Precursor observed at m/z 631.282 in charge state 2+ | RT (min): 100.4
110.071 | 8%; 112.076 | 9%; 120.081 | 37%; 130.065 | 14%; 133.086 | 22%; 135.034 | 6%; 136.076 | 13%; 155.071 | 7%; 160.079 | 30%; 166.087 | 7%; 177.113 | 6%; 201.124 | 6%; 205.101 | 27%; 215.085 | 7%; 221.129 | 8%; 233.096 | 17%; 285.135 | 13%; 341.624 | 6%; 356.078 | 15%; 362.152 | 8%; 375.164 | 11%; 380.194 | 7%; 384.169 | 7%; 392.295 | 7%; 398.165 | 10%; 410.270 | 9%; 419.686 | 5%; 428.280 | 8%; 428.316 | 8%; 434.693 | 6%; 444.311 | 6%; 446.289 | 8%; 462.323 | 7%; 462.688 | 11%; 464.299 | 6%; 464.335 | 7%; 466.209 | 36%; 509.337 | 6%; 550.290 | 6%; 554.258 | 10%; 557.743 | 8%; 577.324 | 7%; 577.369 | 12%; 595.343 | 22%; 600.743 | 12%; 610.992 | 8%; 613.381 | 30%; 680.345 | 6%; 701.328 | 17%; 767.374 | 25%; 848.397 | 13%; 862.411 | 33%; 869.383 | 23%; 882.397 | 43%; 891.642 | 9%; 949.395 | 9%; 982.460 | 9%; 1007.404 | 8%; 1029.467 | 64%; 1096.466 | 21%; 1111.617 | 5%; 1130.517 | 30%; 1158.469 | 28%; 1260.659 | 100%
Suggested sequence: MTFDSTIHFY
Match confidence: almost certain
Other contenders: none found
Molecular formula: C59H80N12O17S | Theoretical neutral mass: 1260.5485 Da | Share of listed intensity explained: 33% | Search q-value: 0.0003 | Source protein: Protein transport protein Sec24B (SEC24B, O95487) | Protein positions: 721-730 | Protein's organism: Homo sapiens | Observed mass: 1260.549 Da | Order not fixed by the main ion series: T6-I7, H8-Y10
Labelled peaks: y3 466.209; y5 680.345; y6 767.374; y7 882.397; y8 1029.467; y9 1130.517; b2 233.096; b2-18 215.085; b3-18 362.152; a2 205.101; imm. H 110.071; imm. F 120.081; imm. Y 136.076

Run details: Biological source: Homo sapiens. Experimental condition: material: primary tumor tissue (colon); clinical group: colorectal adenocarcinoma; extract: HLA class I peptides (W6/32 immunoprecipitation). No digest: the peptides were measured without adding a protease. Source instrument: Orbitrap Ascend.